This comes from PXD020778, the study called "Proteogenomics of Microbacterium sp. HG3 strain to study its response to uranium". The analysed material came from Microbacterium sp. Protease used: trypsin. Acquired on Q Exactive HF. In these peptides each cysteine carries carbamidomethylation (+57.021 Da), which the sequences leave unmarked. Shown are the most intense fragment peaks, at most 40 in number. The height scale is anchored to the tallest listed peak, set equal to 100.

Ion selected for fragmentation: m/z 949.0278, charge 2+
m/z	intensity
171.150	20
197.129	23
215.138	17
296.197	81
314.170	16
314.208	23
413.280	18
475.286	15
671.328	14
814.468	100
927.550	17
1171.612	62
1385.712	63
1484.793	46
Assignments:
814.47  y7
296.20  b3-H2O
1385.71  y12
1171.61  y10
1484.79  y13
314.21  b3
197.13  b2-H2O
413.28  b4
927.55  y8
215.14  b2
314.17  internal VVD
475.29  y4
Top candidate: ITVVVDVDELPLEQVTK (80%) or ITVVVDVEDLPLEQVTK (15%)
Neutral mass: 1896.041 Da